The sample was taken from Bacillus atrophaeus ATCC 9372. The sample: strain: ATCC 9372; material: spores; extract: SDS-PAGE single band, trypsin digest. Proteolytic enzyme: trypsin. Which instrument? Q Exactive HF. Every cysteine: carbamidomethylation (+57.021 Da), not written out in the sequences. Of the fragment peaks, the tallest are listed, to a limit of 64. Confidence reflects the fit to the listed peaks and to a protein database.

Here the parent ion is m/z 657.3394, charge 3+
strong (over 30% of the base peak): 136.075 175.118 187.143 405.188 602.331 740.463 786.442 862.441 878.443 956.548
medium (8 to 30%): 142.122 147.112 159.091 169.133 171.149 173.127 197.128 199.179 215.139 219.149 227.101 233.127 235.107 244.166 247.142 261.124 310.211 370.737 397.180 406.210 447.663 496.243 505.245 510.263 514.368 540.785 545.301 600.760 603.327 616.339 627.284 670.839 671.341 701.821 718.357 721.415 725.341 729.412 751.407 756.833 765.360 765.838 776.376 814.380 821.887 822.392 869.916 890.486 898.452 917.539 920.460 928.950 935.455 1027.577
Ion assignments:
147.11 → y1+ +K
406.21 → y3+ +CV
602.33 → y5+ +PV
862.44 → y7+ +PY
765.36 → y13++
821.89 → y14++ +I
878.44 → y15++ +L
928.95 → y16++ +T
215.14 → b2+ +LT
756.83 → y13-NH3++
869.92 → y15-NH3++
920.46 → y16-NH3++
197.13 → b2-H2O+
310.21 → b3-H2O+
187.14 → a2+
136.08 → immonium Y
822.39 → y14++ M+1
Top hit: LTLIQSDISVPYPVCVK + a potassium ion in place of a proton (+37.956 Da) (site open), fairly confident, 90%
Source protein: 6-phosphogluconolactonase (BATR1942_04190, A0ABN3Z899)
Position in protein: 328-344